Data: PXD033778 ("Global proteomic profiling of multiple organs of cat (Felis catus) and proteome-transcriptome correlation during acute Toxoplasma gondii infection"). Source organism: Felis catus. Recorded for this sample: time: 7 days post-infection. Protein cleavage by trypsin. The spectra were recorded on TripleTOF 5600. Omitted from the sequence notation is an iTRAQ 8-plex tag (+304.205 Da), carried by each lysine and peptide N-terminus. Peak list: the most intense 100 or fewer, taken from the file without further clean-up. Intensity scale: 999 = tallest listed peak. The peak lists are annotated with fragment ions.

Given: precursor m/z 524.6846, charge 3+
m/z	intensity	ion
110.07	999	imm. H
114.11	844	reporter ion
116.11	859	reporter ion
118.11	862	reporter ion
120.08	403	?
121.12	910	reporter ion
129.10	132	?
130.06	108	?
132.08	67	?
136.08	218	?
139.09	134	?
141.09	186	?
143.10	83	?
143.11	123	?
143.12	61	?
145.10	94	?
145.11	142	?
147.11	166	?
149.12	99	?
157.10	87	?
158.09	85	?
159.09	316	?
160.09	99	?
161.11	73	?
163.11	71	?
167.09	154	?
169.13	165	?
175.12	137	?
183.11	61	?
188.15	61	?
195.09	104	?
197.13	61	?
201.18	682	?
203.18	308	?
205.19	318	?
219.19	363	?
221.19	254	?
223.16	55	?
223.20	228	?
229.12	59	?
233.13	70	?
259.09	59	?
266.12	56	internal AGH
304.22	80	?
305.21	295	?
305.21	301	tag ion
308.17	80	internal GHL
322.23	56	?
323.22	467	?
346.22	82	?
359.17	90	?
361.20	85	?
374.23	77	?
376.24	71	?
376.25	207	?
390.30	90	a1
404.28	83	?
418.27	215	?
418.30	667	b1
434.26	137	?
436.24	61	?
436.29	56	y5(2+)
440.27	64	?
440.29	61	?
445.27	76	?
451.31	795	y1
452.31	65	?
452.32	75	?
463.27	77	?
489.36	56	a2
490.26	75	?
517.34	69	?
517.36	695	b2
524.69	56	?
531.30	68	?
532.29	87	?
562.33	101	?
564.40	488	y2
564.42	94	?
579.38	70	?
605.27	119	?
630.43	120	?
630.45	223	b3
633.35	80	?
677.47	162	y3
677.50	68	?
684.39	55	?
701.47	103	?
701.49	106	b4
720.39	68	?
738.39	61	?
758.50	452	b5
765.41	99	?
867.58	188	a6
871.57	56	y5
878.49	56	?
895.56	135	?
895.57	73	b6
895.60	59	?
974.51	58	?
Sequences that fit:
  LVIAGHLLK - high
Error: -4.1 ppm; Share of listed intensity explained: 47%; Bond coverage: 8 of 8; Stretches of unproven order: none